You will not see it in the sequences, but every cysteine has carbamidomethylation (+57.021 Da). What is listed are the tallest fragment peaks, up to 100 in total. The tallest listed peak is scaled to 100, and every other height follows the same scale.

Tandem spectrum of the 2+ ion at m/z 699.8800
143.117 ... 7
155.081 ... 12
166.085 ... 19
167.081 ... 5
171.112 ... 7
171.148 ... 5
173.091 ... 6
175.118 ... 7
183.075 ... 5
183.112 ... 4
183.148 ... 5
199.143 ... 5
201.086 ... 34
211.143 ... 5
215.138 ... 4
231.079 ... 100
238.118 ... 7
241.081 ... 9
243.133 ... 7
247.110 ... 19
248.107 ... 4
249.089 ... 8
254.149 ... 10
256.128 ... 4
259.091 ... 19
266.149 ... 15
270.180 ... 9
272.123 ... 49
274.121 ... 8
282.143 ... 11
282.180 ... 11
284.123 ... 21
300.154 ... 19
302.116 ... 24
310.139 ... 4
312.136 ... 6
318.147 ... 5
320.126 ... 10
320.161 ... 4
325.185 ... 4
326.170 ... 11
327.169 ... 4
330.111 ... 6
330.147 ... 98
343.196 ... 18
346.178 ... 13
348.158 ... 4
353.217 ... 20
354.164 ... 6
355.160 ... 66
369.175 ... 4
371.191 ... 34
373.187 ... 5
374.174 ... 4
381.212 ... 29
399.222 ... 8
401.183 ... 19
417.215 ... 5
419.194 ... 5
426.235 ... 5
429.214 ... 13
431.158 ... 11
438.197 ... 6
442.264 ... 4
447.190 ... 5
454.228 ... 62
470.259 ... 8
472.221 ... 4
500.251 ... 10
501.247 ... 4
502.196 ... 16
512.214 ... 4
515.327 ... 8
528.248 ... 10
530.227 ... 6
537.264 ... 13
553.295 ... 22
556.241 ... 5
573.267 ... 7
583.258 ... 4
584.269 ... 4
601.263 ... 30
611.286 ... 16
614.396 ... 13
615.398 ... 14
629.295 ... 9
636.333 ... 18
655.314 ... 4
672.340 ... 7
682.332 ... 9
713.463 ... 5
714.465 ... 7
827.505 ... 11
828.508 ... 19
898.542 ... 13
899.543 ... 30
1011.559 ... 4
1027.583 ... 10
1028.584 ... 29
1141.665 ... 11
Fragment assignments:
  175.118 y1 +R
  515.327 y4 +NLL
  614.396 y5 +V
  713.463 y6 +V
  827.505 y7 +N
  898.542 y8 +A
  1027.583 y9 +E
  259.091 b2 +EE
  241.081 b2-H2O
  354.164 b3-H2O
Interpretation: EEIEANVVNLLR
Est. probability: 0.90
Calculated monoisotopic mass: 1397.7514 Da; Mass error: -4.3 ppm; Matched intensity: 7%; Protein match: Type 2 DNA topoisomerase 6 subunit B (top6B, A0A2L1C7T4); Residues: 659-670; Residues the ladder does not order: N9-L11

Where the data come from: Sampled organism(s): Methanococcus maripaludis. Recorded for this sample: material: Strep-Tactin affinity-purified protein complexes. The enzyme used for digestion was trypsin. The instrument in this experiment was Orbitrap Fusion Lumos.